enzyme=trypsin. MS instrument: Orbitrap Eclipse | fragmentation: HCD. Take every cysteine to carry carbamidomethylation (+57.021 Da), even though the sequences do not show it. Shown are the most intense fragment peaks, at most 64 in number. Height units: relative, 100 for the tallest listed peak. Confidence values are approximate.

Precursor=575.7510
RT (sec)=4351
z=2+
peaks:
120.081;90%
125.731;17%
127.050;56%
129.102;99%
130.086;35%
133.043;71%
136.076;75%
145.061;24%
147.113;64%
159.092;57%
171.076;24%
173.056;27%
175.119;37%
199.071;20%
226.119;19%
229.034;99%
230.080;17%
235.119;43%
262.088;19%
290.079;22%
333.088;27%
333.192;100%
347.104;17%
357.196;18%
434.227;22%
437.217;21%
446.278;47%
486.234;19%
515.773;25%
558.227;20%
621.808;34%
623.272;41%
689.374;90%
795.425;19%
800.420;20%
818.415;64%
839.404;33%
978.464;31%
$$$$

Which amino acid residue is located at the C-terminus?
Lysine (K).

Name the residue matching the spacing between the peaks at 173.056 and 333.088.
Taking the difference yields 160.032, in agreement with cysteine (C) with carbamidomethylation, residue mass 160.031.

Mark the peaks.
147.11: y1, 333.19: y2, 446.28: y3, 689.37: y5, 818.42: y6, 978.46: y7, 173.06: b2, 333.09: b3, 129.10: y1-H2O, 130.09: y1-NH3, 800.42: y6-H2O, 145.06: a2, 347.10: int(CEG), 486.23: int(EGWL), 133.04: Imm-C(cam), 159.09: Imm-W

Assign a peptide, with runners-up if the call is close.
GDCEGWLWK (almost certain, 99%)

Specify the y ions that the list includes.
y1, y2, y3, y5, y6 and y7.

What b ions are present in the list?
b2 and b3.

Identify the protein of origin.
Connector enhancer of kinase suppressor of ras 2 (CNKSR2, Q8WXI2), residues 571 to 579.